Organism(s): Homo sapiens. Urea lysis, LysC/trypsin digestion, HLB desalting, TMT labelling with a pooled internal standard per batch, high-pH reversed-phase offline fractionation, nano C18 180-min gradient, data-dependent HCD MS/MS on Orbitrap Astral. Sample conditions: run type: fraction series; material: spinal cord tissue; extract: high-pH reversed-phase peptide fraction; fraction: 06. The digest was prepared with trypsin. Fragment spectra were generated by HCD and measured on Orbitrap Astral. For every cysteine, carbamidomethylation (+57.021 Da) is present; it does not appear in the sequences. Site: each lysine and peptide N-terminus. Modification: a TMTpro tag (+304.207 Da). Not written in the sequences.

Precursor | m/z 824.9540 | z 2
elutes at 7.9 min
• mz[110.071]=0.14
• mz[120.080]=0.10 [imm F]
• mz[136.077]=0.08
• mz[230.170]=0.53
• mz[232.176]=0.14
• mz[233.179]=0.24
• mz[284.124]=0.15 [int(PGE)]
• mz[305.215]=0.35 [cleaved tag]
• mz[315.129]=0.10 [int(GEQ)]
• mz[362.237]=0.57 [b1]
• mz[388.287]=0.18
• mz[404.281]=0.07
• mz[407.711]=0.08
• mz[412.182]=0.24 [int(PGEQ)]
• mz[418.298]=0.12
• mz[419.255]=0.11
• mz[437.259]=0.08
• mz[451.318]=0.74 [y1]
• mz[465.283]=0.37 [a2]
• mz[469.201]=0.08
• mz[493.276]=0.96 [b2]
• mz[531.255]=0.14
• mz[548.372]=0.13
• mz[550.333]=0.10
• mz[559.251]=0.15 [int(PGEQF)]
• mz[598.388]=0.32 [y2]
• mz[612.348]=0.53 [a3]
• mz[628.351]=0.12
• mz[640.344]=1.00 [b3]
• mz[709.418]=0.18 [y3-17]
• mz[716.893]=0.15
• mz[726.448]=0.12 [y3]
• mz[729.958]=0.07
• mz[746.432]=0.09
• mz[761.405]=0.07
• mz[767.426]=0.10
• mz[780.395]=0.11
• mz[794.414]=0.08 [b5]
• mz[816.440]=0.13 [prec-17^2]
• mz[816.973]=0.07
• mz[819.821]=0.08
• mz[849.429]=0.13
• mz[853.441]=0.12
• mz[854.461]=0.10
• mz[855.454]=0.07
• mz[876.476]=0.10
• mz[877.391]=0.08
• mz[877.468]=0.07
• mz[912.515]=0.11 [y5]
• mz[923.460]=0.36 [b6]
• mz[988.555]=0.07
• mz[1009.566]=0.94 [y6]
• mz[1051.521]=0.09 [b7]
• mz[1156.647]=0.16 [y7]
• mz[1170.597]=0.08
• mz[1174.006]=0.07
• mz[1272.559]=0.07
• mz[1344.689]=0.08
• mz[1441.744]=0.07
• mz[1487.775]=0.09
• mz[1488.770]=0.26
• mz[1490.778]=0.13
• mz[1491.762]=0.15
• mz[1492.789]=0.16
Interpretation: GMFPGEQFK 99%
Modifications: only the fixed ones; Chemical formula: C64[13C]14H119N13[15N]4O19S; Precursor mass error: -0.3 ppm; Cleavages seen: 8 of 8; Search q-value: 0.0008; Protein's organism: Homo sapiens; Order not fixed by the main ion series: none